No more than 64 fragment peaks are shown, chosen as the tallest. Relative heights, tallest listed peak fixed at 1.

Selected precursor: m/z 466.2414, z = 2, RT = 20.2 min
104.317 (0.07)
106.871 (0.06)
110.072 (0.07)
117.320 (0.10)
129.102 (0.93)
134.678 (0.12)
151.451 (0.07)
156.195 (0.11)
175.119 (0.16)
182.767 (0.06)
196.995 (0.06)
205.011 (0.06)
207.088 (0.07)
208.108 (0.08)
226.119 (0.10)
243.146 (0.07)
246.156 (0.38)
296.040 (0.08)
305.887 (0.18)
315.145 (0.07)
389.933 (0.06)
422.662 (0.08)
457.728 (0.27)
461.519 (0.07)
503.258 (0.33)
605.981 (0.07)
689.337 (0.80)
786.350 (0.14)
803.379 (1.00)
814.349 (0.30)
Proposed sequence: KNWQEAR (prob. 99%)
Modified residues: none
Mass error: +1.2 ppm
Intensity explained: 55%
Bond coverage: 5 of 6
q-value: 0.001
Source protein: Macrophage mannose receptor 1 (MRC1, P22897)
Position in protein: 968-974
Protein's organism: Homo sapiens
Measured neutral mass: 930.468 Da
What each peak is: 175.119 [y1], 226.119 [b2-NH3], 243.146 [b2], 246.156 [y2], 315.145 [int. WQ], 457.728 [precursor-NH3²⁺], 503.258 [y4], 689.337 [y5], 786.350 [y6-NH3], 803.379 [y6]

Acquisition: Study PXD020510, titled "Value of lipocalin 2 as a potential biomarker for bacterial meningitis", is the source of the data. Source organism: Homo sapiens. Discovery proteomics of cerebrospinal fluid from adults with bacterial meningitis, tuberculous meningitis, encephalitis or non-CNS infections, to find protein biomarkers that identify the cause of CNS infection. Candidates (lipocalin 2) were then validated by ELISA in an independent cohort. Protein cleavage by trypsin. The mass spectrometer was Q Exactive HF.